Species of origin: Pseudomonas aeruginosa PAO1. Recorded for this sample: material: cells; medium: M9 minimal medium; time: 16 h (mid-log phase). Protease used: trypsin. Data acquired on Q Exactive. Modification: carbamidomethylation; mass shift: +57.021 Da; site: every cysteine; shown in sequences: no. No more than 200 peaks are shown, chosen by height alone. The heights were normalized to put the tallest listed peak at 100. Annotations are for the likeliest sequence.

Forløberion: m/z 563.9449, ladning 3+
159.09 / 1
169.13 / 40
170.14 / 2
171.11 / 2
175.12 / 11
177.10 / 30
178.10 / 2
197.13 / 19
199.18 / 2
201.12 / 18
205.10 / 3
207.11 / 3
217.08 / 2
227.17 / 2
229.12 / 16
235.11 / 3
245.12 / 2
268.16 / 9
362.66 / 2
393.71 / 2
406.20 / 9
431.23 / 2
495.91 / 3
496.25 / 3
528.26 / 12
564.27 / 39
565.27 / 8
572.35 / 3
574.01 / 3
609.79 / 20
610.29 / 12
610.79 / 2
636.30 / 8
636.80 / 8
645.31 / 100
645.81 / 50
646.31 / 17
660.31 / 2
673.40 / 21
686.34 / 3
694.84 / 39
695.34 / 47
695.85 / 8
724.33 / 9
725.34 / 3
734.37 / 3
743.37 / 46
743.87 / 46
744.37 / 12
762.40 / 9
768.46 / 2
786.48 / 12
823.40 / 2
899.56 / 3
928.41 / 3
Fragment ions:
* 169.13 = int PV-28
* 170.14 = int PV-28+i
* 171.11 = int VA
* 175.12 = y1
* 177.10 = a2
* 178.10 = a2+i
* 197.13 = int PV
* 205.10 = b2
* 207.11 = int AY-28
* 235.11 = int AY
* 245.12 = y2-17
* 268.16 = int PVA
* 406.20 = y4
* 431.23 = int PVAY
* 495.91 = y15^3
* 496.25 = y15^3+i
* 609.79 = y12^2
* 610.29 = y12^2+i
* 610.79 = y12^2+2i
* 636.30 = y13-18^2
* 636.80 = y13-18^2+i
* 645.31 = y13^2
* 645.81 = y13^2+i
* 646.31 = y13^2+2i
* 694.84 = y14^2
* 695.34 = y14^2+i
* 695.85 = y14^2+2i
* 734.37 = y15-18^2
* 743.37 = y15^2
* 743.87 = y15^2+i
* 744.37 = y15^2+2i
* 762.40 = y8
* 928.41 = b9
Peptide matches:
1) GFPVAYVGDVVGTGSSR with a sodium ion in place of a proton (+21.982 Da) (unlocalised): fairly high
Taxon: Pseudomonas aeruginosa
Precursor neutral mass: 1688.813 Da